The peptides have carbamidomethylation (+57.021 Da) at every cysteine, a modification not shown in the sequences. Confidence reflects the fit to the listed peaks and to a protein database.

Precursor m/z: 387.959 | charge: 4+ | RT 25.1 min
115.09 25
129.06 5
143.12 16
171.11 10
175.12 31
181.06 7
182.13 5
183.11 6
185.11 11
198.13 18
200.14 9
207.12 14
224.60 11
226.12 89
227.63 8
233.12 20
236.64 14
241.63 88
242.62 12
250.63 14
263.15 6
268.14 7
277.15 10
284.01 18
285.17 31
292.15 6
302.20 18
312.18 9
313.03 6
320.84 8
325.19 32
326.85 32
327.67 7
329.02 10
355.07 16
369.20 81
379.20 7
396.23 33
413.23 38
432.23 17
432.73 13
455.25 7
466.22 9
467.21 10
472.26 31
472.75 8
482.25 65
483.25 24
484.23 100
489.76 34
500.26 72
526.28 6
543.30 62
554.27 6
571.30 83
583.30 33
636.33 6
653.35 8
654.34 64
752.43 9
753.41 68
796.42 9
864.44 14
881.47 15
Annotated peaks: 484.23 [y4] | 226.12 [int(PQ)] | 241.63 [b4-H2O++] | 571.30 [b5] | 369.20 [y3] | 500.26 [b4] | 753.41 [y7] | 482.25 [b4-H2O] | 654.34 [y6] | 543.30 [a5] | 413.23 [b3] | 489.76 [y9++] | 396.23 [int(APQV)] | 583.30 [y5] | 326.85 [y9+++] | 325.19 [int(PQV)] | 285.17 [b2] | 175.12 [y1] | 198.13 [int(PQ-CO)] | 143.12 [int(VA-CO)] | 881.47 [y8] | 864.44 [y8-NH3] | 250.63 [b4++] | 207.12 [b3++] | 432.73 [y8-NH3++] | 242.62 [y4++] | 185.11 [y3++] | 171.11 [int(VA)] | 467.21 [y4-NH3] | 277.15 [b5-H2O++] | 466.22 [y4-H2O] | 796.42 [b7] | 312.18 [y2] | 268.14 [b2-NH3] | 327.67 [y6++] | 292.15 [y5++] | 554.27 [b5-NH3]
Candidate sequences:
1. RQQSAPQVAVN(deam)GHR	high
Mods: deamidation on N11; Chemical formula: C63H105N25O21; Matched intensity: 80%; Bonds covered: 12 of 13; From protein: Epidermal growth factor receptor kinase substrate 8-like protein 1 (EPS8L1, Q8TE68); Position in protein: 451-464; Neutral mass: 1547.807 Da; Order not fixed by the main ion series: R1-Q2

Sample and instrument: The material is from Homo sapiens. Cleaved with trypsin. Fragmentation by HCD.